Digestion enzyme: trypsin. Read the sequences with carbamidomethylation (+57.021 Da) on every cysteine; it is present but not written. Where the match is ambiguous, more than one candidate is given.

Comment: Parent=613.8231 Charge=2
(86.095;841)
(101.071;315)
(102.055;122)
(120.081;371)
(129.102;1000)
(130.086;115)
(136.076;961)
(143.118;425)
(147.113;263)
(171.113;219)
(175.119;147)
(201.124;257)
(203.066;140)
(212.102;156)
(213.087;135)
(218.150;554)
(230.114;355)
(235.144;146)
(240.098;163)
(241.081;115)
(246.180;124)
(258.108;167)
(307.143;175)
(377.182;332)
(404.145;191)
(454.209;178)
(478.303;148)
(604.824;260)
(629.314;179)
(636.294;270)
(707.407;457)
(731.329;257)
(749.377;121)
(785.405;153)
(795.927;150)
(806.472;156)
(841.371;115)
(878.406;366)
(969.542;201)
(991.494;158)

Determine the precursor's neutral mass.
1225.632 Da; that is (m/z − 1.00728) times 2.

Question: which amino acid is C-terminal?
A, that is, alanine.

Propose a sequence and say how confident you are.
1. QEYVTQFIKA: 0.99

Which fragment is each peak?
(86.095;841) L/I immonium
(101.071;315) a(1)
(102.055;122) E immonium
(120.081;371) F immonium
(129.102;1000) ?
(130.086;115) ?
(136.076;961) Y immonium
(143.118;425) ?
(147.113;263) ?
(171.113;219) ?
(175.119;147) ?
(201.124;257) y(2)-NH3
(203.066;140) ?
(212.102;156) ?
(213.087;135) ?
(218.150;554) y(2)
(230.114;355) a(2)
(235.144;146) ?
(240.098;163) b(2)-H2O
(241.081;115) b(2)-NH3
(246.180;124) ?
(258.108;167) b(2)
(307.143;175) ?
(377.182;332) internal-TQF
(404.145;191) b(3)-NH3
(454.209;178) ?
(478.303;148) y(4)
(604.824;260) p-H2O++
(629.314;179) ?
(636.294;270) ?
(707.407;457) y(6)
(731.329;257) b(6)-H2O
(749.377;121) ?
(785.405;153) ?
(795.927;150) ?
(806.472;156) y(7)
(841.371;115) ?
(878.406;366) b(7)-H2O
(969.542;201) y(8)
(991.494;158) b(8)-H2O

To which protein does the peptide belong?
Acireductone dioxygenase (ADI1, A0A8S8ZF69), residues 164 to 173.

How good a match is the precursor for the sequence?
With a calculated m/z of 613.8244, the error comes to -2.2 ppm.

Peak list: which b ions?
b2.